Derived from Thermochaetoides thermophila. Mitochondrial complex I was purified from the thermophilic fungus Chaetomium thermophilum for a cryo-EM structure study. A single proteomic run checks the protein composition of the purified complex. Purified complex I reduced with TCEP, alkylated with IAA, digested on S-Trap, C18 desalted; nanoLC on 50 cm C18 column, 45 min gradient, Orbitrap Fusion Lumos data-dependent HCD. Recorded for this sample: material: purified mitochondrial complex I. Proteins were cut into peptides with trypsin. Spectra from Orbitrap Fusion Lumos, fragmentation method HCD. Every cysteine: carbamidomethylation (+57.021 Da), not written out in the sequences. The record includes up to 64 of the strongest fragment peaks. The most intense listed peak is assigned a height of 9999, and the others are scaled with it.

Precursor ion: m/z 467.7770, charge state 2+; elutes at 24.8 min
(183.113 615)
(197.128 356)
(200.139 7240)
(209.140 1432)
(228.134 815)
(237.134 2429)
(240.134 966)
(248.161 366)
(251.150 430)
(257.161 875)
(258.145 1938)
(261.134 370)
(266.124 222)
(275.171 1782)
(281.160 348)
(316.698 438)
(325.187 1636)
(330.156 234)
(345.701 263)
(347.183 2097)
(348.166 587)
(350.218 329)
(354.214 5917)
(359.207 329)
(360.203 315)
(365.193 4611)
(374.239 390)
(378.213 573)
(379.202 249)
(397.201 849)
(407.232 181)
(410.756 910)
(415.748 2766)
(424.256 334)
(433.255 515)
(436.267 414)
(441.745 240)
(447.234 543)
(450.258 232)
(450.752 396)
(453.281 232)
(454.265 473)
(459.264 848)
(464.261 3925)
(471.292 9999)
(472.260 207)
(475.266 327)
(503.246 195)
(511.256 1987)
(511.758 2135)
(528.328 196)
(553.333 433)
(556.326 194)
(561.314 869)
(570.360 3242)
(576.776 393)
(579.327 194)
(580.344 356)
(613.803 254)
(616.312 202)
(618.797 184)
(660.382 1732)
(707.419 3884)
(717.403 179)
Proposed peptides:
- NIHVPVQK: 99%
Modifications: none | Chemical formula: C42H71N13O11 | Precursor mass error: -0.2 ppm | Bond coverage: 6 of 7 | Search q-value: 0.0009 | Taxon: Chaetomium thermophilum | Precursor neutral mass: 933.539 Da
Peaks accounted for:
int. VP: 197.13
a2: 200.14
int. HV-28: 209.14
b2: 228.13
int. HV: 237.13
int. IH: 251.15
y2-18: 257.16
y2-17: 258.15
y2: 275.17
b5^2+: 281.16
int. PVQ: 325.19
y6-17^2+: 345.70
b3-18: 347.18
b3-17: 348.17
int. IHV: 350.22
y6^2+: 354.21
b3: 365.19
y3: 374.24
y7^2+: 410.76
int. VPVQ: 424.26
int. HVPV: 433.26
a4: 436.27
b4-17: 447.23
y4-18: 453.28
y4-17: 454.27
precursor-17^2+: 459.26
b4: 464.26
y4: 471.29
y5-17: 553.33
b5: 561.31
y5: 570.36
b6: 660.38
y6: 707.42